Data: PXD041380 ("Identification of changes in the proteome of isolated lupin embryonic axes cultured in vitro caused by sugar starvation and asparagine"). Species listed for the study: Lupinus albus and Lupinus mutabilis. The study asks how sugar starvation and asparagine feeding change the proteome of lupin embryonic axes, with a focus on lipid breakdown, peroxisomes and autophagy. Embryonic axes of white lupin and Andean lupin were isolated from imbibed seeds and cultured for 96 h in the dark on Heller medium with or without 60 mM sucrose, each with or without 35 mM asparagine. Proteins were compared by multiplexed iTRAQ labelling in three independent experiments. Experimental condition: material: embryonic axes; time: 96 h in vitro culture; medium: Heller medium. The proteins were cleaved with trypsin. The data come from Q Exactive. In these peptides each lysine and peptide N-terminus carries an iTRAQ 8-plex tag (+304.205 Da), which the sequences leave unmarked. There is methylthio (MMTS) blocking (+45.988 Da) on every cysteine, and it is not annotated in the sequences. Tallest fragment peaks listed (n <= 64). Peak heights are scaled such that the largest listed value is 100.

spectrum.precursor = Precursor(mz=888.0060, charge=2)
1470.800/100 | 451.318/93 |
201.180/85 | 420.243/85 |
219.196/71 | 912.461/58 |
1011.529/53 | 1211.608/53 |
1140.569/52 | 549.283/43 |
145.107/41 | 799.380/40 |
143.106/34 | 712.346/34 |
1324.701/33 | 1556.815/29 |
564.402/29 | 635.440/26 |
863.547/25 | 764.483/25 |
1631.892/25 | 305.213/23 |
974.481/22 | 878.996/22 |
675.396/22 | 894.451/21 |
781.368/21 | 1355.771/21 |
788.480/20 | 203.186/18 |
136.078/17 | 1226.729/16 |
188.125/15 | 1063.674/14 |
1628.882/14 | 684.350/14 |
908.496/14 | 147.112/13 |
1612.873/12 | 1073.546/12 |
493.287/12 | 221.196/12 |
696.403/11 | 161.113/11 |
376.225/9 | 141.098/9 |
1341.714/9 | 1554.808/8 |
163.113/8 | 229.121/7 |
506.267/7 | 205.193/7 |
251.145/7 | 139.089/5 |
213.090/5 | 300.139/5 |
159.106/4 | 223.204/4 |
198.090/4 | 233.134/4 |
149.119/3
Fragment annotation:
- 451.318: y1+
- 420.243: b1+
- 912.461: b5+
- 1011.529: b6+
- 1211.608: b8+
- 1140.569: b7+
- 549.283: b2+
- 799.380: b4+
- 712.346: b3+
- 1324.701: b9+
- 564.402: y2+
- 635.440: y3+
- 863.547: y5+
- 764.483: y4+
- 305.213: whole tag
- 878.996: parent-H2O++
- 894.451: b5-H2O+
- 781.368: b4-H2O+
- 1355.771: y9+
- 136.078: Y immonium
- 1226.729: y8+
- 1063.674: y7+
- 684.350: a3+
Best candidate: DEYSLVEALK, probability 99%
Molecular formula: C66[13C]14H131N17[15N]2O25
Theoretical neutral mass: 1773.9974 Da
Intensity explained: 54%
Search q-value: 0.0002
Stretches of unproven order: none